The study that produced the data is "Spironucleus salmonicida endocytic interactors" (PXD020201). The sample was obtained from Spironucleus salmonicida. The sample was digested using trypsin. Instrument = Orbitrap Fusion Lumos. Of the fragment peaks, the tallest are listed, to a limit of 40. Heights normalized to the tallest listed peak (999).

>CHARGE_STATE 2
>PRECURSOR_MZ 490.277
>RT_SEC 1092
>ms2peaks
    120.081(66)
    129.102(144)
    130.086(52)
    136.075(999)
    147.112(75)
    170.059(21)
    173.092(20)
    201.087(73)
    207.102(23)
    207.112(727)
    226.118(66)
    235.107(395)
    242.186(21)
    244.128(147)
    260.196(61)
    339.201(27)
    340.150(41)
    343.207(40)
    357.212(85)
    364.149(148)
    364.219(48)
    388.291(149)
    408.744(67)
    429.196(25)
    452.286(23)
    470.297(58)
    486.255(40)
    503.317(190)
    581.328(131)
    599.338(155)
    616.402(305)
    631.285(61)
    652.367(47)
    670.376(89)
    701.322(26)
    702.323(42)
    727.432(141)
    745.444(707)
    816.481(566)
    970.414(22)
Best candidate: YAEIDKLK
Conf.: confident
Alternatives: n/a
Mods: none; Molecular formula: C45H74N10O14; Calculated mass: 978.5386 Da; Matched intensity: 86%; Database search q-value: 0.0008; From protein: Uncharacterized protein (SS50377_12046, V6LTE7); Protein's organism: Spironucleus salmonicida; Order not fixed by the main ion series: none
Annotated peaks: 129.102: y1-H2O | 130.086: y1-NH3 | 136.075: imm Y | 147.112: y1 | 173.092: int AE-CO | 201.087: int AE | 207.112: a2 | 235.107: b2 | 242.186: y2-H2O | 244.128: int DK | 260.196: y2 | 357.212: int IDK | 364.149: b3 | 364.219: y6-H2O^2 | 388.291: y3 | 408.744: y7^2 | 429.196: int AEID | 470.297: int IDKL | 486.255: int EIDK | 503.317: y4 | 616.402: y5 | 727.432: y6-H2O | 745.444: y6 | 816.481: y7